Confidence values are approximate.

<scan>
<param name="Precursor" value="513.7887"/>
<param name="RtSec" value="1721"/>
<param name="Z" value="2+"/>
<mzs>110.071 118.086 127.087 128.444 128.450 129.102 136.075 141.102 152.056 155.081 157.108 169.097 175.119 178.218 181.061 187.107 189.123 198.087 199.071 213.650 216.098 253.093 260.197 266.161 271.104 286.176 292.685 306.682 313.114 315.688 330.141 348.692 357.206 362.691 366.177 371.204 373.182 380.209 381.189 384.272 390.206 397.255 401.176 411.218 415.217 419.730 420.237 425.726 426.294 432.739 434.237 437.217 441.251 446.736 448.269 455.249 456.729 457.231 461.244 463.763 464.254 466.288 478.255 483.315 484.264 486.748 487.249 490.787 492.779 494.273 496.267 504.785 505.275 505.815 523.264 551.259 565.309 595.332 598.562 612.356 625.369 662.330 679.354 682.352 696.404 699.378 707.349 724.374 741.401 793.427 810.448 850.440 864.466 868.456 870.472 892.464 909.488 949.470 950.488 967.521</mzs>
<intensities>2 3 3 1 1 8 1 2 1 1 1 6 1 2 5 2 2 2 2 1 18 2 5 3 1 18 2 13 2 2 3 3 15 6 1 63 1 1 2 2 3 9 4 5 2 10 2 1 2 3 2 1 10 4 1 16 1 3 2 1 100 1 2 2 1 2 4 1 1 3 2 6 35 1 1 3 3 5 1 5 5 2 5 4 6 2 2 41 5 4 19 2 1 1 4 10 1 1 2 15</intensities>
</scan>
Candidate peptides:
1) RIRGEEPAV, 99%
Modified residues: none
Elemental formula: C43H75N15O14
Bonds covered: 7 of 8
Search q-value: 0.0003
Organism: Homo sapiens
Measured neutral mass: 1025.563 Da
Matched peaks: b6++ = 371.204; b6-NH3 = 724.374; parent-NH3++ = 505.275; y3 = 286.176; b8++ = 455.249; b5++ = 306.682; b7++ = 419.730; b8-NH3 = 892.464; internal-PA = 169.097; b6-NH3++ = 362.691; parent-H2O++ = 504.785; b7-NH3++ = 411.218; b6 = 741.401; b5-NH3 = 595.332; b5 = 612.356; y8 = 870.472; b8-NH3++ = 446.736; y1 = 118.086; y2 = 189.123; b3 = 426.294; internal-PA-CO = 141.102; b4 = 483.315; y4 = 415.217; b8 = 909.488; b4-NH3 = 466.288

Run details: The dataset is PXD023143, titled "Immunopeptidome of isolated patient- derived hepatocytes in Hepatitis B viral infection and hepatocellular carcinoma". Source organism: Homo sapiens. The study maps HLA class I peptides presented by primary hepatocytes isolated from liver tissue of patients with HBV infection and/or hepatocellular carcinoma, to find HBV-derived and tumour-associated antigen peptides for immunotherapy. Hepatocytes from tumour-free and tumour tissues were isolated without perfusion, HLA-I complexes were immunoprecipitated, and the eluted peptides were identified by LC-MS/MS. Which protease was used? None; the peptides were measured undigested. Note that the data were acquired on Orbitrap Fusion Lumos with HCD fragmentation.